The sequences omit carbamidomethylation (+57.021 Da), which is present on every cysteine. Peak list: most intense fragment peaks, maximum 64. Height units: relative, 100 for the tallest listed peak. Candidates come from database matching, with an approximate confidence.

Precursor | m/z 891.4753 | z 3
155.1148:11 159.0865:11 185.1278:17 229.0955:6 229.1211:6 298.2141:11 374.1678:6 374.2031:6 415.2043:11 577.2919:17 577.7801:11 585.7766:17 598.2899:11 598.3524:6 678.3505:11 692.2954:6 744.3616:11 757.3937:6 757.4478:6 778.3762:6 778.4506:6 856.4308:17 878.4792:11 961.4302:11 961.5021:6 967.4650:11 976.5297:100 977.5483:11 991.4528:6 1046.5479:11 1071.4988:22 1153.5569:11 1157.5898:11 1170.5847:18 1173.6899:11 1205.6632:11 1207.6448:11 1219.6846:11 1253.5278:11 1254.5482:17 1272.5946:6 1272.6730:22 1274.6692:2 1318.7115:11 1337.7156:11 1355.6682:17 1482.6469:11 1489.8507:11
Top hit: AILQDADENTVIAIASAPSVYAAIQK - 0.90
Mods: none; Formula: C118H194N30O40; Mass error: -1.0 ppm; Share of listed intensity explained: 33%; Bond coverage: 7 of 25; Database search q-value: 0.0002; Order not shown by the fragments: A1-I2, Q4-T10, I12-A13, A15-A17, P18-K26
What each peak is: 976.5297 -> y9, 1071.4988 -> b10, 1170.5847 -> b11, 185.1278 -> b2, 298.2141 -> b3, 1153.5569 -> b11-NH3, 1205.6632 -> y12, 1318.7115 -> y13

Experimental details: Experimental condition: organism: Schwanniomyces etchellsii; strain: CECT 11406; material: yeast cells. Digestion of the proteins employed trypsin. Instrument of acquisition: TripleTOF 6600+.